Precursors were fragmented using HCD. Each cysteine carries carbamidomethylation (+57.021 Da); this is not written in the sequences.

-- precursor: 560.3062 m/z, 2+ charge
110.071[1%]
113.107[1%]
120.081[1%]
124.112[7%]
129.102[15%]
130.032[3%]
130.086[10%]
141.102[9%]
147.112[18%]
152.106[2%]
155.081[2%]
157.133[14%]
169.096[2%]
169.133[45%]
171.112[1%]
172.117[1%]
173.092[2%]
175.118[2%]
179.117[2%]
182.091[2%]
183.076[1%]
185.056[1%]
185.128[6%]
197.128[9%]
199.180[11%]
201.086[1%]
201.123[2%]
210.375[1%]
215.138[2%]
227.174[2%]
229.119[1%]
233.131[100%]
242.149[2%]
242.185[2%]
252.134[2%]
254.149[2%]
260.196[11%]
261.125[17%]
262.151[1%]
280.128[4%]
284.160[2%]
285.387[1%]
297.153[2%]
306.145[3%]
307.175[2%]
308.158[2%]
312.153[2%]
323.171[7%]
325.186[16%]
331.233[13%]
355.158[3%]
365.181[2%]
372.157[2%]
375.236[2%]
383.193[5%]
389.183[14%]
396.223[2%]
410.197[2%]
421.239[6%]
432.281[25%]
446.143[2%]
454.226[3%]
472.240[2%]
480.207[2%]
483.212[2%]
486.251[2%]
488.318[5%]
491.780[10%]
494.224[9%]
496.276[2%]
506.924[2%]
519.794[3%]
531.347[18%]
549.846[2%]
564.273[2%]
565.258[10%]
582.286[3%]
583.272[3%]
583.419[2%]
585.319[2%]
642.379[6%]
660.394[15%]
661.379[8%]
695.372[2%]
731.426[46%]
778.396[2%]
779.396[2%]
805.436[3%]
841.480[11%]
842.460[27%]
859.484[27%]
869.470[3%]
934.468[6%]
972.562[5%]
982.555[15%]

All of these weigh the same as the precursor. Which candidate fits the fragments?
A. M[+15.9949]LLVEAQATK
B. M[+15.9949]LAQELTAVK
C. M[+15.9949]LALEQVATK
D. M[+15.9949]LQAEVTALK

Option: D; peptide: M[+15.9949]LQAEVTALK. Count the b and y ions that match: 4 for A, 6 for B, 4 for C and 11 for D.

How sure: near certain
Assignments: 147.11 y1, 260.20 y2, 331.23 y3, 432.28 y4, 531.35 y5, 660.39 y6, 731.43 y7, 859.48 y8, 972.56 y9, 261.13 b2, 389.18 b3, 129.10 y1-H2O, 130.09 y1-NH3, 242.19 y2-H2O, 642.38 y6-H2O, 841.48 y8-H2O, 842.46 y8-NH3, 421.24 y8-H2O++, 197.13 b2-CH4SO, 325.19 b3-CH4SO, 372.16 b3-NH3, 396.22 b4-CH4SO, 233.13 a2, 155.08 TA-H2O internal, 157.13 AL-CO internal, 173.09 TA internal, 183.08 AE-H2O internal, 185.13 AL internal, 201.09 AE internal, 201.12 VT internal, 229.12 EV internal, 242.15 LQ internal